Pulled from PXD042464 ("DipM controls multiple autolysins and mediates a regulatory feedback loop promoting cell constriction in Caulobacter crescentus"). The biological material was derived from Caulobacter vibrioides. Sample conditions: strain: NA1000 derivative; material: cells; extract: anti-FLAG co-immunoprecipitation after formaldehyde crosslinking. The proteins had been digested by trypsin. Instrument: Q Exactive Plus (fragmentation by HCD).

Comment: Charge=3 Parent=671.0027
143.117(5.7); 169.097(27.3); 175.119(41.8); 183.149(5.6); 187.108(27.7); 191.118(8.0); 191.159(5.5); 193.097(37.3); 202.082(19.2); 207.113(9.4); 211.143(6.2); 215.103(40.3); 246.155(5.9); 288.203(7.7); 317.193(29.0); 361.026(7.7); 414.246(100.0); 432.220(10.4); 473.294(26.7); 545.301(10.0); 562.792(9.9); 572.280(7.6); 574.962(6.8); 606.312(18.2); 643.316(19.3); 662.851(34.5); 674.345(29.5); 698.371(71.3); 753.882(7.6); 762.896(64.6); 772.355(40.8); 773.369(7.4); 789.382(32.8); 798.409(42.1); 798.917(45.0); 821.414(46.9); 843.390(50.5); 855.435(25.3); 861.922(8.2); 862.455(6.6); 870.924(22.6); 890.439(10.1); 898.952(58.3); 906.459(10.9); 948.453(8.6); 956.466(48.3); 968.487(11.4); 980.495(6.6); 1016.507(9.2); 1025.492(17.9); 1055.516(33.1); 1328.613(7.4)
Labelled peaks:
698.371,y12^2
762.896,y13^2
898.952,y16^2
956.466,y17^2
798.917,y14^2 13C
798.409,y14^2
175.119,y1
215.103,b2
662.851,y11^2
187.108,a2
473.294,y4
855.435,y15^2
202.082,SN internal
606.312,y10^2
890.439,y16-NH3^2
562.792,y9^2
753.882,y13-H2O^2
Proposed peptides:
- VDSNAEALSFFELDAARR (99%)
Molecular formula: C87H135N25O30 | Mass error: +2.8 ppm | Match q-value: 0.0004 | From protein: Soluble lytic murein transglycosylase SdpA (sdpA, A0A0H3C7P1) | Organism: Caulobacter vibrioides | Precursor neutral mass: 2009.986 Da | Termini: one end was not made by the enzyme